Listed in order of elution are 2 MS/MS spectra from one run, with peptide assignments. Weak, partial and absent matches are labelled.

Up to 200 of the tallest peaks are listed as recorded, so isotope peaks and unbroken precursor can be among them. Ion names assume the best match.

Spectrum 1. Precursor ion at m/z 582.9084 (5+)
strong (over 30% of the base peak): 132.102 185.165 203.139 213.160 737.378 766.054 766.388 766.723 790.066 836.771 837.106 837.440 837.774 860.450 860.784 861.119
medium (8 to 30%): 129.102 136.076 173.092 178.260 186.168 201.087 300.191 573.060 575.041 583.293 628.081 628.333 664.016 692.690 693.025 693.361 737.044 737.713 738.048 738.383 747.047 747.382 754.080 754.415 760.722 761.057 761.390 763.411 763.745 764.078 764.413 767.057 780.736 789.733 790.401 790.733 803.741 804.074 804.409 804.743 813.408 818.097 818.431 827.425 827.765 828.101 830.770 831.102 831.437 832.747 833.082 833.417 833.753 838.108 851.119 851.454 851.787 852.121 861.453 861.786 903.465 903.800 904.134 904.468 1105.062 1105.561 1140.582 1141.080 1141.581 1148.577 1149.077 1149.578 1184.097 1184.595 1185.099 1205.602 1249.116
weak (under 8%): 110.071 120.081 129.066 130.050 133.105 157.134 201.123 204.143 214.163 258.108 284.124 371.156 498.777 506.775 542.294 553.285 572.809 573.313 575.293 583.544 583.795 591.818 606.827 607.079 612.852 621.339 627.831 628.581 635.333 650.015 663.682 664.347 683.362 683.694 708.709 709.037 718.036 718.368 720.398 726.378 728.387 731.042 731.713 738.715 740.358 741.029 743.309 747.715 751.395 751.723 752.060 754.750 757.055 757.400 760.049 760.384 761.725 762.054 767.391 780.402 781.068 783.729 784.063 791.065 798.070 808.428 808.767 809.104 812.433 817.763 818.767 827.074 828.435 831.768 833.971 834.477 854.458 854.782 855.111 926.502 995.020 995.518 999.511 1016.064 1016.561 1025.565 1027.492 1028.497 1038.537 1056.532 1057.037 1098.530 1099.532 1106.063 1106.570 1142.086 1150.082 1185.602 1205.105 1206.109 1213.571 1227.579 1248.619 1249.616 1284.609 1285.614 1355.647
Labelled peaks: imm F = 120.08, b2²⁺ = 129.10, y1 = 132.10, y1 M+1 = 133.11, imm Y = 136.08, y7²⁺ = 498.78, y8²⁺ = 542.29, y9²⁺ = 606.83, b12-NH3²⁺ = 728.39, b18³⁺ = 731.04, y19³⁺ = 798.07, y13²⁺ = 854.46, b9-H2O = 1038.54, b9 = 1056.53
First choice: KKVYAEYSSFRLEPESEFYRLRL
Probability correct: 75%
Other contenders: KEIM[+15.9949]KVDPDDLPRQEELADNLLISL (prob. 5%)

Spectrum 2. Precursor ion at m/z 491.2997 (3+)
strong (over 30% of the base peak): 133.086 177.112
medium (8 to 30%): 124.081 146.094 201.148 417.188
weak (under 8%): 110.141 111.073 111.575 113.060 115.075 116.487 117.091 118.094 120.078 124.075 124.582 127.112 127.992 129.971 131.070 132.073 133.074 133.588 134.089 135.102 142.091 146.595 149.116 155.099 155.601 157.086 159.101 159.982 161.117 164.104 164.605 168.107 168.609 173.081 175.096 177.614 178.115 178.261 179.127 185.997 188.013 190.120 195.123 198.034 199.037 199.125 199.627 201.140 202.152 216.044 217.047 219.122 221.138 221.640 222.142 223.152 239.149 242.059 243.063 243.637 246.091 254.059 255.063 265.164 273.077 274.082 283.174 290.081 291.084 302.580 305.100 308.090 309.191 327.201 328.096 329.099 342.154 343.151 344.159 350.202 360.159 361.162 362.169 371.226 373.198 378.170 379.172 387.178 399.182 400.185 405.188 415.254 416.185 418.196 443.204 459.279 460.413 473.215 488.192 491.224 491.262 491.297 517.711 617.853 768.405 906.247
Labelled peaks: no assignments
First choice: unidentified

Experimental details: Sample source (organism): Homo sapiens. Experimental condition: material: brain tumor tissue; clinical group: medulloblastoma; extract: HLA class II immunoprecipitation (Tü39 and L243). No protease was added before measurement. Spectra were recorded on Orbitrap Fusion Lumos using HCD fragmentation.